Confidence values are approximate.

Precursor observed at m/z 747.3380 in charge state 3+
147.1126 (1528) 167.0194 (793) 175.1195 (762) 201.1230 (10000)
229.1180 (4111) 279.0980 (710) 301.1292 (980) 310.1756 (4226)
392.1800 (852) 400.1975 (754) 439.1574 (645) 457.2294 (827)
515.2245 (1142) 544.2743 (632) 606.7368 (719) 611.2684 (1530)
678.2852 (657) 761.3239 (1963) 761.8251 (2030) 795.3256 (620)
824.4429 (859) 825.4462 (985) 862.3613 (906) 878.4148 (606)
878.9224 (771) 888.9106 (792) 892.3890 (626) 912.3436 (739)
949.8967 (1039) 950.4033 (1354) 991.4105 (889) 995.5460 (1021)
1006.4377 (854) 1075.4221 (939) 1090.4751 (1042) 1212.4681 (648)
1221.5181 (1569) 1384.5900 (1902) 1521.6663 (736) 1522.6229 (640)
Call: DLIDYVHYMVENHGEDYK
Confidence: confident
Modifications: none | Calculated mass: 2238.9892 Da | Mass error: +1.3 ppm | Explained intensity: 76% | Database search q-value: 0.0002 | Species: Rattus norvegicus
Identified fragments:
201.1230	a2
310.1756	y2
229.1180	b2
761.8251	y12(2+) isotope
761.3239	y12(2+)
1384.5900	y11
1221.5181	y10
611.2684	y5
147.1126	y1
950.4033	y15(2+) isotope
515.2245	int DYVH
1090.4751	y9
949.8967	y15(2+)
301.1292	int HY
862.3613	y7
991.4105	y8
1006.4377	y16(2+)
392.1800	int IDY
457.2294	b4
400.1975	int YVH
279.0980	int DY
439.1574	int HGED
892.3890	y14(2+)

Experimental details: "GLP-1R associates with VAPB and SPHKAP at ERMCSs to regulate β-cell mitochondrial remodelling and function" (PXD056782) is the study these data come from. Sample source (organism): Rattus norvegicus. Experimental condition: material: beta cell line (insulinoma cells); extract: anti-FLAG co-immunoprecipitate, on-bead tryptic digest. Protein digestion was performed with trypsin. Peptides were fragmented with HCD and the spectra were recorded on Q Exactive.